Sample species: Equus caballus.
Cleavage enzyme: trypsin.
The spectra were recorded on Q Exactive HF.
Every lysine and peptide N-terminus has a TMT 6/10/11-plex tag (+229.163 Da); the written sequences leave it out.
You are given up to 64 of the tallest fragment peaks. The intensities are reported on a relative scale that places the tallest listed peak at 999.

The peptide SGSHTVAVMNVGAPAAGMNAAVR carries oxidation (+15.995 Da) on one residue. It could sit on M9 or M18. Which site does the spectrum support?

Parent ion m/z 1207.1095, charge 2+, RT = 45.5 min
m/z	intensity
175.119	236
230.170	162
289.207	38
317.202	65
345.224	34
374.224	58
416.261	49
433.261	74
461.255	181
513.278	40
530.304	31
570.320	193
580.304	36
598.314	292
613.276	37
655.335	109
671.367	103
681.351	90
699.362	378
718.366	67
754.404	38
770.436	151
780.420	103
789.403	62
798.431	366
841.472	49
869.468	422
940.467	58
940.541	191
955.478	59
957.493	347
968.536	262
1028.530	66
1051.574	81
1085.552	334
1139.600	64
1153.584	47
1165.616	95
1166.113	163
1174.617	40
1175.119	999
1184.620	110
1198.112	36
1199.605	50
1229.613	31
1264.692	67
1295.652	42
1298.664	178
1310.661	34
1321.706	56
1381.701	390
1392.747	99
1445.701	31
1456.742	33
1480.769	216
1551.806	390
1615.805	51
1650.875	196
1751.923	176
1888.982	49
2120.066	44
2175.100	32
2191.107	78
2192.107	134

y10 at 957.493, y12 at 1085.552 and y14 at 1298.664 can be explained by M9 but not by M18. The site is M9, that is, SGSHTVAVM(ox)NVGAPAAGMNAAVR.

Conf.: 0.99
Peaks accounted for: [(175.119, "y1"), (345.224, "y3"), (416.261, "y4"), (530.304, "y5"), (718.366, "y7"), (789.403, "y8"), (957.493, "y10"), (1028.530, "y11"), (1085.552, "y12"), (1184.620, "y13"), (1298.664, "y14"), (1445.701, "y15"), (1615.805, "y17"), (317.202, "b1"), (374.224, "b2"), (461.255, "b3"), (598.314, "b4"), (699.362, "b5"), (798.431, "b6"), (869.468, "b7"), (968.536, "b8"), (1229.613, "b10"), (1456.742, "b13"), (513.278, "y5-NH3"), (940.467, "y10-NH3"), (1381.701, "y15-CH4SO"), (1480.769, "y16-CH4SO"), (1551.806, "y17-CH4SO"), (1650.875, "y18-CH4SO"), (1751.923, "y19-CH4SO"), (1888.982, "y20-CH4SO"), (580.304, "b4-H2O"), (681.351, "b5-H2O"), (780.420, "b6-H2O"), (1051.574, "b9-CH4SO"), (1165.616, "b10-CH4SO"), (1264.692, "b11-CH4SO"), (1310.661, "b11-H2O"), (1321.706, "b12-CH4SO"), (1392.747, "b13-CH4SO"), (2175.100, "b22-CH4SO"), (289.207, "a1"), (433.261, "a3"), (570.320, "a4"), (671.367, "a5"), (770.436, "a6"), (841.472, "a7"), (940.541, "a8"), (1175.119, "precursor-CH4SO++"), (1198.112, "precursor-H2O++"), (230.170, "tag ion")]